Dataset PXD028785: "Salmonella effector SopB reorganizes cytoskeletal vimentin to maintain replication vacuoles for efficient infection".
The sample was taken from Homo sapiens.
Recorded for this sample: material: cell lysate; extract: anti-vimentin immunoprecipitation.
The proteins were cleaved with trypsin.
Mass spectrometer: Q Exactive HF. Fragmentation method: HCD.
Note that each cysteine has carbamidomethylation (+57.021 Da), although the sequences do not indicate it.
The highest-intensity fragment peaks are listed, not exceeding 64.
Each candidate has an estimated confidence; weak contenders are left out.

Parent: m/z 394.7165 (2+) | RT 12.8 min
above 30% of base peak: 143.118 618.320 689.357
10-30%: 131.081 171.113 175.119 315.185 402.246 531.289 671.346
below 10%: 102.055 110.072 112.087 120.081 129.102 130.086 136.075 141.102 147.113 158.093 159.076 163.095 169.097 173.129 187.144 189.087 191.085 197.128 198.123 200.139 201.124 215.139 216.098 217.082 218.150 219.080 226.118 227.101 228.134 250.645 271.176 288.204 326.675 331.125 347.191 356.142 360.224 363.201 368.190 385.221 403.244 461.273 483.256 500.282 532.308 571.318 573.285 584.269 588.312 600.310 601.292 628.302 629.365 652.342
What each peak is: {"y1 +R": 175.119, "y2 +L": 288.204, "y3 +N": 402.246, "y4 +E": 531.289, "y5 +S": 618.320, "y6 +A": 689.357, "b2 +VA": 171.113, "y1-NH3": 158.093, "y2-NH3": 271.176, "y3-NH3": 385.221, "y5-H2O": 600.310, "y5-NH3": 601.292, "y6-H2O": 671.346, "a2": 143.118, "int. AS-CO": 131.081, "int. AS": 159.076, "int. SE-CO": 189.087, "int. NL-CO": 200.139, "int. SE": 217.082, "int. NL": 228.134, "int. SEN": 331.125, "immonium E": 102.055, "immonium R-NH3": 112.087}
Assignment: VASENLR - 99%
Formula: C32H57N11O12; Explained intensity: 72%; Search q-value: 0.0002; Observed mass: 787.418 Da